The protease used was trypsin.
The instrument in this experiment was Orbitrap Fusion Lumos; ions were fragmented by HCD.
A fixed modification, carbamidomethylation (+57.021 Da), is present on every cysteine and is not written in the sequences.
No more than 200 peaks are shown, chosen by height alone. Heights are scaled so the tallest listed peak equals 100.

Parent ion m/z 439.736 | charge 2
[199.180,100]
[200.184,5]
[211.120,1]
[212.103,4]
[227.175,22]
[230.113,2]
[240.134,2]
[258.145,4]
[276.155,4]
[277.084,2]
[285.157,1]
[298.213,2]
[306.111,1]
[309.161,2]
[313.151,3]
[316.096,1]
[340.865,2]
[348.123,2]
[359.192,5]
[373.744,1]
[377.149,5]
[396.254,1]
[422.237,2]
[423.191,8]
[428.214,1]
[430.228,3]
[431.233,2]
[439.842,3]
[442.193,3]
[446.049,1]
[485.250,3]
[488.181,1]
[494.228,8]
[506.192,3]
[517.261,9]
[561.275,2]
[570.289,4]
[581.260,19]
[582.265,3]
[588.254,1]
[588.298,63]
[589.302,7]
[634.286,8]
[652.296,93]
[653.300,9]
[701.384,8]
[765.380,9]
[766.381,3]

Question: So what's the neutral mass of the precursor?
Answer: Multiplying (m/z − 1.00728) by 2 gives a neutral mass of 877.457 Da.

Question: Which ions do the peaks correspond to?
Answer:
| m/z | ion |
|---|---|
| 276.16 | y2 |
| 423.19 | y3 |
| 494.23 | y4 |
| 581.26 | y5 |
| 652.30 | y6 |
| 765.38 | y7 |
| 227.18 | b2 |
| 298.21 | b3 |
| 258.15 | y2-H2O |
| 359.19 | y3-CH4SO |
| 430.23 | y4-CH4SO |
| 517.26 | y5-CH4SO |
| 588.30 | y6-CH4SO |
| 634.29 | y6-H2O |
| 701.38 | y7-CH4SO |
| 199.18 | a2 |
| 212.10 | int ASA-H2O |
| 230.11 | int ASA |
| 277.08 | int M[+15.9949]E |
| 306.11 | int SAM[+15.9949] |
| 348.12 | int AM[+15.9949]E |
| 377.15 | int ASAM[+15.9949] |
| 200.18 | a2 isotope |
| 431.23 | y4-CH4SO isotope |
| 582.27 | y5 isotope |
| 589.30 | y6-CH4SO isotope |
| 653.30 | y6 isotope |
| 766.38 | y7 isotope |

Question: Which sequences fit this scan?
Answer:
* LIASAM[+15.9949]EK	0.99

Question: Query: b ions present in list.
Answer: b2 and b3.

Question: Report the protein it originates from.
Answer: Mitochondrial heat shock protein 60-like protein (CTHT_0006080, G0RYB3, Chaetomium thermophilum), residues 187 to 194.